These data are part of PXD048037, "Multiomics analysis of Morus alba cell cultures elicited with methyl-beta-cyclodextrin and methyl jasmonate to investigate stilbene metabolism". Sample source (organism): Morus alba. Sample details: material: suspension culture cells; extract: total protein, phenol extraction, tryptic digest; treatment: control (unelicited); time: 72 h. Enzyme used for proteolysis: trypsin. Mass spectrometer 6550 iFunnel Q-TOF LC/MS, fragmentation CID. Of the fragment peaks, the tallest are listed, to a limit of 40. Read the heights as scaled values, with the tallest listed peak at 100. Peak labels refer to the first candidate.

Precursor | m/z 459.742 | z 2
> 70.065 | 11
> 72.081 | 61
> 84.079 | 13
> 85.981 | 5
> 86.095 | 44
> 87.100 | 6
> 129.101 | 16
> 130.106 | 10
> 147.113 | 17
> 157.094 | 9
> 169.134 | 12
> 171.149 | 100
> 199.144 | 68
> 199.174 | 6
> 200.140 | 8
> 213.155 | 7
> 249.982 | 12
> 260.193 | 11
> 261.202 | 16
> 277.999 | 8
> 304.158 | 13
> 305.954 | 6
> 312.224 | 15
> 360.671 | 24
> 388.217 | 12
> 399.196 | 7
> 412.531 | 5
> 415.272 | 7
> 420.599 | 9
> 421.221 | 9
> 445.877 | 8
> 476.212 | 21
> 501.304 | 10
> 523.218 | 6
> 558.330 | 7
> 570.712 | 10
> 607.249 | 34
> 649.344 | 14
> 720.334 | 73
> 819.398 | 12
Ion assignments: 304.158 y2; 476.212 y4; 607.249 y5; 720.334 y6; 360.671 y6++; 819.398 y7; 199.144 b2; 312.224 b3; 171.149 a2; 72.081 imm(V); 86.095 imm(L/I)
Likeliest peptide: VVLMGDER (prob. 0.99)
Elemental formula: C38H67N11O13S
Calculated mass: 917.4641 Da
Matched intensity: 63%
Bonds covered: 5 of 7
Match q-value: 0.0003
Residues whose order the peaks leave open: G5-D6, E7-R8